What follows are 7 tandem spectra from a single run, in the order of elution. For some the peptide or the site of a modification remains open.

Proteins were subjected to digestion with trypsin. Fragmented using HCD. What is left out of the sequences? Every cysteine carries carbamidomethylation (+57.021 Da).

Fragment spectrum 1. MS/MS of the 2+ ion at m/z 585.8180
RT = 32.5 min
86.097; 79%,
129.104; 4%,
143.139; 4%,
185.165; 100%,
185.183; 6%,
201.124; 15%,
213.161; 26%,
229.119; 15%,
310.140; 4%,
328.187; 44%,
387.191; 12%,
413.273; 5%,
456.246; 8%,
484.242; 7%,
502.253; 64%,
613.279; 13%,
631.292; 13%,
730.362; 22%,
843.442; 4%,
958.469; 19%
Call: LVDIVEPT[Formyl]EK [high, 85%]
Assigned peaks:
86.097; 79% "Imm-L/I",
129.104; 4% "y(1)-H2O",
143.139; 4% "?",
185.165; 100% "a(2)",
185.183; 6% "?",
201.124; 15% "int(DI-CO)",
213.161; 26% "b(2)",
229.119; 15% "int(DI)",
310.140; 4% "?",
328.187; 44% "b(3)",
387.191; 12% "y(3)-H2O",
413.273; 5% "?",
456.246; 8% "?",
484.242; 7% "y(4)-H2O",
502.253; 64% "y(4)",
613.279; 13% "y(5)-H2O",
631.292; 13% "y(5)",
730.362; 22% "y(6)",
843.442; 4% "y(7)",
958.469; 19% "y(8)"

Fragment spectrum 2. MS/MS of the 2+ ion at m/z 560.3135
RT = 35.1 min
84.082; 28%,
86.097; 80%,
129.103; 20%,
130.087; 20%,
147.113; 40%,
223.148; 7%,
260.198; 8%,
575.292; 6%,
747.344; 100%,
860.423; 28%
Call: [Formyl]-RYAGVGDIIK [very low, 35%]
Assigned peaks:
84.082; 28% "Imm-K-NH3",
86.097; 80% "Imm-L/I",
129.103; 20% "y(1)-H2O",
130.087; 20% "y(1)-NH3",
147.113; 40% "y(1)",
223.148; 7% "?",
260.198; 8% "y(2)",
575.292; 6% "b(5)",
747.344; 100% "b(7)",
860.423; 28% "b(8)"

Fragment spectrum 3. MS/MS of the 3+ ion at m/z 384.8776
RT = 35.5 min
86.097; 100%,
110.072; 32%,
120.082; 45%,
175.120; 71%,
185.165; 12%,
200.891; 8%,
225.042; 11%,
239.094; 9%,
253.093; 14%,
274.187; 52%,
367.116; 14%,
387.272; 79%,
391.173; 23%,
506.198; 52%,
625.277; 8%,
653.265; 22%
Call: N[Ammonia-loss]GVHDFILVR [moderate, 70%]
Assigned peaks:
86.097; 100% "Imm-L/I",
110.072; 32% "Imm-H",
120.082; 45% "Imm-F",
175.120; 71% "y(1)",
185.165; 12% "?",
200.891; 8% "?",
225.042; 11% "?",
239.094; 9% "?",
253.093; 14% "int(HD)",
274.187; 52% "y(2)",
367.116; 14% "?",
387.272; 79% "y(3)",
391.173; 23% "b(4)",
506.198; 52% "b(5)",
625.277; 8% "a(6)",
653.265; 22% "b(6)"

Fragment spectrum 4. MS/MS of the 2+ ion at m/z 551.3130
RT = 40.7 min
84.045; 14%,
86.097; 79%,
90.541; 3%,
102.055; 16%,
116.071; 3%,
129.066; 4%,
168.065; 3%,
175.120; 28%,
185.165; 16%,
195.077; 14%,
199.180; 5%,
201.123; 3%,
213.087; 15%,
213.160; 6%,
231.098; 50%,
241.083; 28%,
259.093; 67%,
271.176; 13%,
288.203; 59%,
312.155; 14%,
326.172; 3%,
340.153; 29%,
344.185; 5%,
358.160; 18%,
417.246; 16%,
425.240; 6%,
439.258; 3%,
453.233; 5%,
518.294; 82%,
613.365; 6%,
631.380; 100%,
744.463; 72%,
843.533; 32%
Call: EEVLLTQ[Deamidated]IR [very high, 99%]
Assigned peaks:
84.045; 14% "Imm-E-H2O",
86.097; 79% "Imm-L/I",
90.541; 3% "?",
102.055; 16% "a(1)",
116.071; 3% "?",
129.066; 4% "?",
168.065; 3% "?",
175.120; 28% "y(1)",
185.165; 16% "int(VL-CO)",
195.077; 14% "?",
199.180; 5% "?",
201.123; 3% "?",
213.087; 15% "?",
213.160; 6% "int(VL)",
231.098; 50% "a(2)",
241.083; 28% "b(2)-H2O",
259.093; 67% "b(2)",
271.176; 13% "y(2)-NH3",
288.203; 59% "y(2)",
312.155; 14% "?",
326.172; 3% "int(LTQ[Deamidated]-H2O)",
340.153; 29% "b(3)-H2O",
344.185; 5% "int(LTQ[Deamidated])",
358.160; 18% "b(3)",
417.246; 16% "y(3)",
425.240; 6% "?",
439.258; 3% "?",
453.233; 5% "b(4)-H2O",
518.294; 82% "y(4)",
613.365; 6% "y(5)-H2O",
631.380; 100% "y(5)",
744.463; 72% "y(6)",
843.533; 32% "y(7)"

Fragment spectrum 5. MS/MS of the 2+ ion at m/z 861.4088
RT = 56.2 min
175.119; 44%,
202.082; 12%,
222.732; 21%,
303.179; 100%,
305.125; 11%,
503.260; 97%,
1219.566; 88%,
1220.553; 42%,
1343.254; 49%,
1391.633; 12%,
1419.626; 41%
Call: unassigned

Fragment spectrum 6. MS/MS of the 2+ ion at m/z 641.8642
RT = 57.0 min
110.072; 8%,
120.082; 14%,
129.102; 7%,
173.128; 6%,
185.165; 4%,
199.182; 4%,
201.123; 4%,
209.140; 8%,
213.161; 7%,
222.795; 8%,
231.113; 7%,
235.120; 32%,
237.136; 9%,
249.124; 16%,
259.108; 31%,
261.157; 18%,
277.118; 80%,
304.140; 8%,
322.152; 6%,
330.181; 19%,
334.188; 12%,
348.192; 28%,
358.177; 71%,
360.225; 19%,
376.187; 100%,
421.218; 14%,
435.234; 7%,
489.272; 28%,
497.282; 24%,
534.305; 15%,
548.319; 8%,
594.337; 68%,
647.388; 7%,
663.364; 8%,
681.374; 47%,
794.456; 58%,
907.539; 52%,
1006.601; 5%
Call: [Formyl]-FTVLISPHVNK [moderate, 70%]; alternatively FT[Formyl]VLISPHVNK [very low, 15%]
Assigned peaks (first sequence):
110.072; 8% "Imm-H",
120.082; 14% "Imm-F",
129.102; 7% "y(1)-H2O",
173.128; 6% "int(TV-CO)",
185.165; 4% "int(VL-CO)",
199.182; 4% "?",
201.123; 4% "int(TV)",
209.140; 8% "int(HV-CO)",
213.161; 7% "int(VL)",
222.795; 8% "?",
231.113; 7% "?",
235.120; 32% "int(PH)",
237.136; 9% "int(HV)",
249.124; 16% "a(2)",
259.108; 31% "b(2)-H2O",
261.157; 18% "y(2)",
277.118; 80% "b(2)",
304.140; 8% "int(SPH-H2O)",
322.152; 6% "int(SPH)",
330.181; 19% "?",
334.188; 12% "int(PHV)",
348.192; 28% "a(3)",
358.177; 71% "b(3)-H2O",
360.225; 19% "y(3)",
376.187; 100% "b(3)",
421.218; 14% "int(SPHV)",
435.234; 7% "int(ISPH)",
489.272; 28% "b(4)",
497.282; 24% "y(4)",
534.305; 15% "?",
548.319; 8% "?",
594.337; 68% "y(5)",
647.388; 7% "?",
663.364; 8% "y(6)-H2O",
681.374; 47% "y(6)",
794.456; 58% "y(7)",
907.539; 52% "y(8)",
1006.601; 5% "y(9)"

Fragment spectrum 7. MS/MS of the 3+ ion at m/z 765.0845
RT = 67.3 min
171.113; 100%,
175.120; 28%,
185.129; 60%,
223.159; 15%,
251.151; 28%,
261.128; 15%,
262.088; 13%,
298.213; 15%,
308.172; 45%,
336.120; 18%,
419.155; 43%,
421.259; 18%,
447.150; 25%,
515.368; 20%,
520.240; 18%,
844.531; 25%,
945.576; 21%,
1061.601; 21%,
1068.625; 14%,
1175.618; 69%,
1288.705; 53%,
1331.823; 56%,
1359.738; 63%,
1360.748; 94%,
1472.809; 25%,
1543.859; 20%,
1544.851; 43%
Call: VAETGYISIALN[Deamidated]DTTEVVIKR [moderate, 80%]
Assigned peaks:
171.113; 100% "b(2)",
175.120; 28% "y(1)",
185.129; 60% "int(IA)",
223.159; 15% "?",
251.151; 28% "?",
261.128; 15% "?",
262.088; 13% "?",
298.213; 15% "int(IAL)",
308.172; 45% "?",
336.120; 18% "?",
419.155; 43% "?",
421.259; 18% "?",
447.150; 25% "?",
515.368; 20% "y(4)",
520.240; 18% "?",
844.531; 25% "y(7)",
945.576; 21% "y(8)",
1061.601; 21% "?",
1068.625; 14% "?",
1175.618; 69% "y(10)",
1288.705; 53% "y(11)",
1331.823; 56% "?",
1359.738; 63% "y(12)",
1360.748; 94% "y(12) 13C",
1472.809; 25% "y(13)",
1543.859; 20% "?",
1544.851; 43% "?"